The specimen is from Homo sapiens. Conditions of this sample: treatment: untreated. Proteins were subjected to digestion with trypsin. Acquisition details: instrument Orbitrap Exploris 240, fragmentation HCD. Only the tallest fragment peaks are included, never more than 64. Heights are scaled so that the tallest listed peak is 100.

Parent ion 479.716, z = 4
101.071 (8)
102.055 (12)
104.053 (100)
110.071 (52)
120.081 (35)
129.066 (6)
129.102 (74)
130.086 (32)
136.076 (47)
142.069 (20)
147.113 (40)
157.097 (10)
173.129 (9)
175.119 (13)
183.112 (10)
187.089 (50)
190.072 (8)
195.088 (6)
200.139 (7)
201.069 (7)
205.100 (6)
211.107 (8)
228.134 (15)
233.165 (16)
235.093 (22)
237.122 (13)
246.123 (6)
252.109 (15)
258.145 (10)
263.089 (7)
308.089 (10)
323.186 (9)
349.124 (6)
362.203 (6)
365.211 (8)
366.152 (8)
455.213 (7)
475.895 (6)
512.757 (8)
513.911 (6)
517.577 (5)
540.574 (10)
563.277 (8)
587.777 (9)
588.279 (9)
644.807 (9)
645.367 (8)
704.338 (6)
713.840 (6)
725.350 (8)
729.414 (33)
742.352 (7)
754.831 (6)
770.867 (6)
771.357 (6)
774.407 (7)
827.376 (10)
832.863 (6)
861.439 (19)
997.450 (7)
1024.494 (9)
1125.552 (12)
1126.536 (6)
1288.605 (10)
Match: MMNGGHYTYSENRVEK (99%)
Monoisotopic mass: 1914.8353 Da
Share of listed intensity explained: 58%
Protein: Parkinson disease protein 7 (PARK7, Q99497)
Protein positions: 133-148
Measured neutral mass: 1914.835 Da
Stretches of unproven order: N12-E15
Annotation:
101.071 (8) [?]
102.055 (12) [imm(E)]
104.053 (100) [imm(M)]
110.071 (52) [imm(H)]
120.081 (35) [?]
129.066 (6) [?]
129.102 (74) [y1-H2O]
130.086 (32) [y1-NH3]
136.076 (47) [imm(Y)]
142.069 (20) [?]
147.113 (40) [y1]
157.097 (10) [?]
173.129 (9) [?]
175.119 (13) [?]
183.112 (10) [?]
187.089 (50) [?]
190.072 (8) [?]
195.088 (6) [GH internal]
200.139 (7) [?]
201.069 (7) [?]
205.100 (6) [?]
211.107 (8) [?]
228.134 (15) [?]
233.165 (16) [?]
235.093 (22) [a2]
237.122 (13) [?]
246.123 (6) [?]
252.109 (15) [GGH internal]
258.145 (10) [y2-H2O]
263.089 (7) [b2]
308.089 (10) [?]
323.186 (9) [y5²⁺]
349.124 (6) [?]
362.203 (6) [?]
365.211 (8) [?]
366.152 (8) [NGGH internal]
455.213 (7) [?]
475.895 (6) [y11³⁺]
512.757 (8) [y8²⁺]
513.911 (6) [y13³⁺]
517.577 (5) [?]
540.574 (10) [?]
563.277 (8) [y9²⁺]
587.777 (9) [?]
588.279 (9) [?]
644.807 (9) [y10²⁺]
645.367 (8) [y5]
704.338 (6) [y11-H2O²⁺]
713.840 (6) [?]
725.350 (8) [?]
729.414 (33) [?]
742.352 (7) [?]
754.831 (6) [?]
770.867 (6) [?]
771.357 (6) [?]
774.407 (7) [y6]
827.376 (10) [y14²⁺]
832.863 (6) [?]
861.439 (19) [y7]
997.450 (7) [?]
1024.494 (9) [y8]
1125.552 (12) [y9]
1126.536 (6) [?]
1288.605 (10) [y10]